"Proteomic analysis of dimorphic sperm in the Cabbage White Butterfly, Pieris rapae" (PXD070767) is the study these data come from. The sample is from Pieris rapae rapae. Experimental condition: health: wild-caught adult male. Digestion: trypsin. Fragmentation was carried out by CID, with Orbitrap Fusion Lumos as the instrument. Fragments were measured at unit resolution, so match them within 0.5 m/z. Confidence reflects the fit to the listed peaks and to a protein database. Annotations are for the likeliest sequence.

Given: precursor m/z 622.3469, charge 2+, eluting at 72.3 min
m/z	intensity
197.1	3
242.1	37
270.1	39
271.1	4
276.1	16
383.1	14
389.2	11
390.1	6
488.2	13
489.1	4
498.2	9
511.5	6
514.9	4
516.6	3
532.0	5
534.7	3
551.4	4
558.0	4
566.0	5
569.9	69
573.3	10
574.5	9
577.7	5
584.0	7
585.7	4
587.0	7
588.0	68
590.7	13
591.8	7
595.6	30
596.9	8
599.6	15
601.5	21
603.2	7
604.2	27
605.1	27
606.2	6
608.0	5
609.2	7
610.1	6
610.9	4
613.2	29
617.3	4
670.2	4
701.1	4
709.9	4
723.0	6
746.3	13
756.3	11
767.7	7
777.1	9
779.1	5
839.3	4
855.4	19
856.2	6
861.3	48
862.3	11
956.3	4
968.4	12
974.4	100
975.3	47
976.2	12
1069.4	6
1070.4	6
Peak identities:
276.1: y2 +TR
389.2: y3 +L
488.2: y4 +V
617.3: y5 +E
746.3: y6 +E
861.3: y7 +D
974.4: y8 +L
270.1: b2 +[Carbamidomethyl]-VL
383.1: b3 +L
498.2: b4 +D
756.3: b6 +EE
855.4: b7 +V
968.4: b8 +L
956.3: y8-H2O
609.2: b5-H2O
242.1: a2
613.2: precursor-H2O 2+
489.1: y4 iso1
856.2: b7 iso1
862.3: y7 iso1
975.3: y8 iso1
First choice: [Carbamidomethyl]-VLLDEEVLTR (0.60); alternatively something unlisted (0.40)
Observed mass: 1242.679 Da